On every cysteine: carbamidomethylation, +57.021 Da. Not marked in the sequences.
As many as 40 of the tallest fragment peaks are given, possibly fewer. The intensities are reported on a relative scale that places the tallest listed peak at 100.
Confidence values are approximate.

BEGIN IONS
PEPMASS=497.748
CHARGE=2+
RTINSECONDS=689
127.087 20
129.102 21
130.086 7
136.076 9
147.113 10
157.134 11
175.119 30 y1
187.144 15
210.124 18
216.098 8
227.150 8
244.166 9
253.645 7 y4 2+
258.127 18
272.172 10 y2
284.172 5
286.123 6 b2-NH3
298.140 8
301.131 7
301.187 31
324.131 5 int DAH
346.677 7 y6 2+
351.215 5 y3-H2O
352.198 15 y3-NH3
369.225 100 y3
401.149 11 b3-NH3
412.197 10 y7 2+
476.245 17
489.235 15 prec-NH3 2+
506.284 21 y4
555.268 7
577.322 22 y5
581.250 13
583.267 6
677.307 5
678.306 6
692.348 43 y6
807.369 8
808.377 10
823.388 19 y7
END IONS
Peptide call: [+43.0058]-KMDAHPPR
Estimated confidence: secure
Other possibilities: n/a
Formula: C41H67N15O12S; Explained intensity: 54%; Cleavages seen: 7 of 7

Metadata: Species: Homo sapiens. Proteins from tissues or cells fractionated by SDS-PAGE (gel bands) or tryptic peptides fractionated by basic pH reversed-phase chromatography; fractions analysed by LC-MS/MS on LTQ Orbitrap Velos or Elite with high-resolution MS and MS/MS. The sample was digested using trypsin. Fragmentation technique: HCD.